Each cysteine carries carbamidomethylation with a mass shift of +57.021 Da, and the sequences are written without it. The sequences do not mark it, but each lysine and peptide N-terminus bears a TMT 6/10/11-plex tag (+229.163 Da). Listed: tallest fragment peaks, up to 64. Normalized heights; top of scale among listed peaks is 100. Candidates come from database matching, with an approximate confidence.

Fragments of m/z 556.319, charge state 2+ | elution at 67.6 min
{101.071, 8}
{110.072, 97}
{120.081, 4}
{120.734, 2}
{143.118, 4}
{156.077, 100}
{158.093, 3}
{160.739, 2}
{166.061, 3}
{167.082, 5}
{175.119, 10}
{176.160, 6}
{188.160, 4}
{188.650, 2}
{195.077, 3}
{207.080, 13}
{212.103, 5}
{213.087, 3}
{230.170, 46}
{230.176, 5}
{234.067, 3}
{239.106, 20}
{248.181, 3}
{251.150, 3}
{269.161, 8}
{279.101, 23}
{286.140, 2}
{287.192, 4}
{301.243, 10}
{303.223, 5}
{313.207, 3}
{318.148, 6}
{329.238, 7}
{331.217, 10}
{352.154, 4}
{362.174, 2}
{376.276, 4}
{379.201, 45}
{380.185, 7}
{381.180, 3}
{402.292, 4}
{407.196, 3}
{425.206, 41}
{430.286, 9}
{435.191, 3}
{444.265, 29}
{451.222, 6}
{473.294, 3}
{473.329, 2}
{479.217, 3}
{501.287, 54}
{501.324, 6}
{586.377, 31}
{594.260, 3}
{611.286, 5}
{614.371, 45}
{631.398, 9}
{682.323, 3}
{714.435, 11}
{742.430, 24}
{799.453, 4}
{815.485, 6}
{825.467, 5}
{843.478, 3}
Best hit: VDGLQTLH, probability 99%
PTMs: only the fixed ones
Bonds covered: 7 of 7
Protein: Protein DEK (Dek, Q8T0D3)
Residues: 242-249
Precursor neutral mass: 1110.623 Da
Specificity: one end was not made by the enzyme
Fragment annotation:
m/z 156.077: y(1)
m/z 110.072: imm. H
m/z 501.287: b(3)
m/z 230.170: intact tag
m/z 614.371: b(4)
m/z 586.377: a(4)
m/z 444.265: b(2)
m/z 742.430: b(5)
m/z 714.435: a(5)
m/z 301.243: a(1)
m/z 269.161: y(2)
m/z 101.071: imm. Q
m/z 329.238: b(1)
m/z 815.485: a(6)
m/z 825.467: b(6)-H2O
m/z 251.150: y(2)-H2O
m/z 473.294: a(3)
m/z 843.478: b(6)
m/z 286.140: int. DGL

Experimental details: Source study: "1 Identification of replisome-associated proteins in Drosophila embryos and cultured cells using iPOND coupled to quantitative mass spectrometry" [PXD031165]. The sample is from Drosophila melanogaster. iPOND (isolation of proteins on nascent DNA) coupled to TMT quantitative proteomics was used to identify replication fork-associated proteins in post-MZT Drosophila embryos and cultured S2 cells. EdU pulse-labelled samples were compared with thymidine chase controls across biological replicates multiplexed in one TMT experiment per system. Conditions of this sample: material: whole embryos; time: 3-5 h after egg laying (post-MZT); extract: iPOND streptavidin pull-down of EdU-labelled nascent chromatin; multiplexed conditions: EdU pulse and thymidine chase replicates. Proteolysis: trypsin. Spectra were acquired by HCD fragmentation.